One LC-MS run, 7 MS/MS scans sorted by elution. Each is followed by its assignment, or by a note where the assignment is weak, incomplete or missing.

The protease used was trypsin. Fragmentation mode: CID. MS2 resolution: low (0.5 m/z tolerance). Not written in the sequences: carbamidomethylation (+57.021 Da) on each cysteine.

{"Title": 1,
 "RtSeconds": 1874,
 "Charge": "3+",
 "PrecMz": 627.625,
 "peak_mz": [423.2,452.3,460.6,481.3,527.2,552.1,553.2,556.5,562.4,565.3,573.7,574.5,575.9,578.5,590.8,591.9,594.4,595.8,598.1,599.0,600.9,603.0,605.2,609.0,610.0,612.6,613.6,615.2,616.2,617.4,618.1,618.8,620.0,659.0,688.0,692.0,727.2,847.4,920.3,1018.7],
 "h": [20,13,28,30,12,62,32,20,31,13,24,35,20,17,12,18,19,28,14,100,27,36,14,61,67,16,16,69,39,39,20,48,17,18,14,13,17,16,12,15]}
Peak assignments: none made
Suggested sequence: none found

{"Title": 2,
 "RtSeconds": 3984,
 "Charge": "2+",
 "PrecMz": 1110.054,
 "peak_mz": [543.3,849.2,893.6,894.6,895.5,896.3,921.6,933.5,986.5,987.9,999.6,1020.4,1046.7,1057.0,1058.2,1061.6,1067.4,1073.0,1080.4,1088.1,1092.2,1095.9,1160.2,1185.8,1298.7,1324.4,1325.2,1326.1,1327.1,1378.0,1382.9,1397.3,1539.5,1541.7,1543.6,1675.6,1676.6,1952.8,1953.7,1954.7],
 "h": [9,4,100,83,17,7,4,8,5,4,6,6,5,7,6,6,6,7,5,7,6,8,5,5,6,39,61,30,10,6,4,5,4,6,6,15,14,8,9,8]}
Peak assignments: none made
Suggested sequence: no peptide assigned

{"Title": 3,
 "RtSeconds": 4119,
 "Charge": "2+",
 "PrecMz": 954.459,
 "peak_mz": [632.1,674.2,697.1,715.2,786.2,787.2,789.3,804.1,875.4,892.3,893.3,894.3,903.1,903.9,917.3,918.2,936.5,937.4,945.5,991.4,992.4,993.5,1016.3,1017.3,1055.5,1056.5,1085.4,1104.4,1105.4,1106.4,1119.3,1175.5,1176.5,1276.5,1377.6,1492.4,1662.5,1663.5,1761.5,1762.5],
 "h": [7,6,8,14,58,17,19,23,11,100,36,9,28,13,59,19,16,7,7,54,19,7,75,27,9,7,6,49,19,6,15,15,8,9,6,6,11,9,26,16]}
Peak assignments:
674.2  y_6
945.5  p-H2O²⁺
1119.3  b_10-H2O
Suggested sequence: FLGNNYLEEGPVGN(+0.98)DIR (20%); else GIGWMTSGSLEDEKNKR (15%); else FLGNN(+0.98)YLEEGPVGNDIR (5%); else none of these (60%)

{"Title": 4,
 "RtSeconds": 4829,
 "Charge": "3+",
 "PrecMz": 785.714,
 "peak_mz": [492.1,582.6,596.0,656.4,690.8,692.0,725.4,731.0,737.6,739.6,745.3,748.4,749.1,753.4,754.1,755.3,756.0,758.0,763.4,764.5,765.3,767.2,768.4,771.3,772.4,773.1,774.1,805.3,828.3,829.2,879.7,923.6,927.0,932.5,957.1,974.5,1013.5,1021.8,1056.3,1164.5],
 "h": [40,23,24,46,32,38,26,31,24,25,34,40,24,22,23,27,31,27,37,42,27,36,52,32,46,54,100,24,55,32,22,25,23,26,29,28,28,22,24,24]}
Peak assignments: none made
Suggested sequence: unidentified

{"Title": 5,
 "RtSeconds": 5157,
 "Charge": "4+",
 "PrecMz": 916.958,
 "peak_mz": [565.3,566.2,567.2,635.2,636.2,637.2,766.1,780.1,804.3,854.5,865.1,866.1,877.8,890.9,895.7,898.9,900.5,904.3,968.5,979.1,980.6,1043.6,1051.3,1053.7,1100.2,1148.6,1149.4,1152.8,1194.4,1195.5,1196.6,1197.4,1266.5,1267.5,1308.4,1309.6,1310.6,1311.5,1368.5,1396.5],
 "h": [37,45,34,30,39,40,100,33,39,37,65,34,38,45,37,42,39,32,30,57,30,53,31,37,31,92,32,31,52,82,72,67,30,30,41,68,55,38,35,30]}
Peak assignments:
804.3  y_22³⁺
968.5  b_18²⁺
979.1  y_18²⁺
1043.6  y_19²⁺
1053.7  b_20²⁺
1100.2  y_20²⁺
1148.6  y_21²⁺
1195.5  b_23²⁺
1368.5  b_13 or b_26²⁺
Suggested sequence: GMNALHVLEMSANPLENNGIEPGAFEGVTVFHIR via the M+1 peak (75%); else none of these (25%)

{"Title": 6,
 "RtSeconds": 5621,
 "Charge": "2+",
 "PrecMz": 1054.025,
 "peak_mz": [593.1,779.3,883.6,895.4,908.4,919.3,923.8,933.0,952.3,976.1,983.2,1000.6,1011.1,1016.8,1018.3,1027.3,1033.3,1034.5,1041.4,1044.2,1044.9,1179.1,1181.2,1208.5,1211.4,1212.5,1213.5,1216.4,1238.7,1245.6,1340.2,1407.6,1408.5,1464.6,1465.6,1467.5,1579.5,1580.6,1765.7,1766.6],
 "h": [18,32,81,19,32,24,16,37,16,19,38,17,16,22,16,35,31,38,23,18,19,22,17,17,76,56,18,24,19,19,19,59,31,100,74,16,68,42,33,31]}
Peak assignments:
593.1  y_5
779.3  y_6
883.6  y_15²⁺
895.4  b_8
908.4  y_7
933.0  y_16²⁺
952.3  b_9
1033.3  b_10-H2O
1044.2  p-H2O²⁺
1211.4  y_10
1212.5  y_10 isotope
1407.6  y_12
1408.5  y_12 isotope
1464.6  y_13
1465.6  y_13 isotope
1579.5  y_14
1580.6  y_14 isotope
1765.7  y_15
1766.6  y_15 isotope
Suggested sequence: QIVWN(+0.98)GPVGVFEWEAFAR via the M+1 peak (90%)
Bond coverage: 10 of 17
Order not shown by the fragments: Q1-I2, P7-V8, V10-F11, E14-R18

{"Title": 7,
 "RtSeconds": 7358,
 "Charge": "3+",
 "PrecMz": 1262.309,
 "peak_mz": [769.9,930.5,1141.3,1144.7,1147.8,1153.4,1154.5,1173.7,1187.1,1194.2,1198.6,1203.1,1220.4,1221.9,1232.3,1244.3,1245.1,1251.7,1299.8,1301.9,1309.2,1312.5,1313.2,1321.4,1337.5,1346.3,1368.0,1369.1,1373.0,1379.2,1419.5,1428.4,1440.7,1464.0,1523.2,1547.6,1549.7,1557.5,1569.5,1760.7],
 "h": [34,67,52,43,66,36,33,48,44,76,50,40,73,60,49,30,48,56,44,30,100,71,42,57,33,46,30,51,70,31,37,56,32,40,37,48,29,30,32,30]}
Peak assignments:
930.5  y_10
1187.1  y_23²⁺
1299.8  b_12
1373.0  y_26²⁺
1419.5  b_26-H2O²⁺
1428.4  b_26²⁺
1440.7  y_15
Suggested sequence: ALNALCN(+0.98)GLIEELNQALETFEQDPAVGAIVLTGGDK (35%); else ALNALCNGLIEELNQALETFEQDPAVGAIVLTGGDK via the M+1 peak (10%); else ALN(+0.98)ALCNGLIEELNQALETFEQDPAVGAIVLTGGDK (5%); else none of these (50%)